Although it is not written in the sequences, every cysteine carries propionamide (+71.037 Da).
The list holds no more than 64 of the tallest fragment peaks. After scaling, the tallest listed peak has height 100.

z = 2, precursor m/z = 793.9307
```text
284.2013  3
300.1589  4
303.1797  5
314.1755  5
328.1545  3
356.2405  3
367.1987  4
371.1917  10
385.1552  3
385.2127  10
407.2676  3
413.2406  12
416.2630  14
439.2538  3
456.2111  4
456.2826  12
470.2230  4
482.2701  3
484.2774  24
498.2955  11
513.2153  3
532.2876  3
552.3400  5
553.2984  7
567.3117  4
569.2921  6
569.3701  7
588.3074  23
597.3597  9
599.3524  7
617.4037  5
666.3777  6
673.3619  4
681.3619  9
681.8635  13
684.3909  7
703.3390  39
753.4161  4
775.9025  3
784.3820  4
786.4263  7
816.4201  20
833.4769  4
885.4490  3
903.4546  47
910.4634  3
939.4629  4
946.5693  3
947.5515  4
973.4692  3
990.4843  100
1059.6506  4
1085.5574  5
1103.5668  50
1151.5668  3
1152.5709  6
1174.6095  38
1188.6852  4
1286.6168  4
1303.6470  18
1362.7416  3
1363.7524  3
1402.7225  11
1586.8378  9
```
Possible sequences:
1. LAVEALSSLDGDLAGR, 99%
PTMs: none
Monoisotopic mass: 1585.8312 Da
Bond coverage: 11 of 15
Source protein: Creatine kinase B-type (CKB, P12277)
Residues: 157-172
Taxon: Homo sapiens
Measured neutral mass: 1585.847 Da
Order not fixed by the main ion series: L1-A2, G11-D12, A14-R16
Interpreted peaks: 990.48 [y10]; 1103.57 [y11]; 903.45 [y9]; 703.34 [y7]; 1174.61 [y12]; 484.28 [b5]; 588.31 [y6]; 816.42 [y8]; 1303.65 [y13]; 416.26 [y4]; 456.28 [a5]; 413.24 [b4]; 1402.72 [y14]; 371.19 [int(AVEA)]; 1586.84 [p]; 597.36 [b6]; 569.37 [a6]; 684.39 [b7]; 666.38 [b7-18]; 303.18 [y3]; 1085.56 [y11-18]; 1286.62 [y13-17]; 753.42 [b8-18]; 973.47 [y10-17]; 284.20 [b3]; 885.45 [y9-18]

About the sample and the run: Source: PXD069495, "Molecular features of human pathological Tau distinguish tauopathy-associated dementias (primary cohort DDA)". Sample: Homo sapiens. Sample details: material: cerebral cortex; clinical group: Alzheimer disease; extract: sarkosyl-insoluble fraction. Digestion: trypsin. Mass spectrometer: timsTOF Pro.